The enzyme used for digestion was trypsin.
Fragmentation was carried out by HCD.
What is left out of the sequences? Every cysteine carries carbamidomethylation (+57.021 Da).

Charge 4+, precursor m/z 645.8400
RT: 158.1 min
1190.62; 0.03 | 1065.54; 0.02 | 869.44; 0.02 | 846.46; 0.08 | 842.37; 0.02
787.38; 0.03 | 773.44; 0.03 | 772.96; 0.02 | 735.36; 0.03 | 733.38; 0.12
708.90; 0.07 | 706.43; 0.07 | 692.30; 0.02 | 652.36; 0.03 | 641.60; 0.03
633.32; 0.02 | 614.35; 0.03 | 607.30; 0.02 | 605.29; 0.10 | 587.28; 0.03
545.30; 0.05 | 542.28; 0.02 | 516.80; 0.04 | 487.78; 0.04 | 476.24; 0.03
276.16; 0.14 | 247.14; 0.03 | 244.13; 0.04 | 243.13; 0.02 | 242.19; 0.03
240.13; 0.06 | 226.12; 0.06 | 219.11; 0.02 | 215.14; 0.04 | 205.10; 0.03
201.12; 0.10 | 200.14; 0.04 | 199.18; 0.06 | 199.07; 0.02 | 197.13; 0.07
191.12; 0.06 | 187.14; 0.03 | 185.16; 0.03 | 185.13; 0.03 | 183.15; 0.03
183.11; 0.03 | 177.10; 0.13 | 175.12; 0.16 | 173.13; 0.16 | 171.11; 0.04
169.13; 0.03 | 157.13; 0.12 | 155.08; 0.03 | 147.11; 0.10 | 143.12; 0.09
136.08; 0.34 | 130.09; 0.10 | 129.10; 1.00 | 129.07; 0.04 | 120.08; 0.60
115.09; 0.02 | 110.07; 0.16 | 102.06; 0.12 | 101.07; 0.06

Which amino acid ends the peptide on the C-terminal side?
Arginine (R).

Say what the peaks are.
[(175.12, "y1 +R"), (276.16, "y2 +T"), (476.24, "y4 +AE"), (605.29, "y5 +E"), (733.38, "y6 +K"), (846.46, "y7 +L"), (487.78, "y8++ +K"), (545.30, "y9++ +D"), (1190.62, "y10 +T"), (652.36, "y11++ +L"), (708.90, "y12++ +I"), (772.96, "y13++ +K"), (587.28, "y5-H2O"), (102.06, "a1"), (136.08, "imm(Y)")]

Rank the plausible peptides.
EDKYEEEIKILTDKLKEAETR - 0.99

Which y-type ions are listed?
y1, y2, y4, y5, y6, y7, y8, y9, y10, y11, y12 and y13.

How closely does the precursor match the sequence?
Theoretical m/z 645.8405; mass error -0.8 ppm.

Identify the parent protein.
Tropomyosin alpha-3 chain (TPM3, P06753), residues 219 to 239.

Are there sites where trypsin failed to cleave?
4 found, after K3, K9, K14 and K16.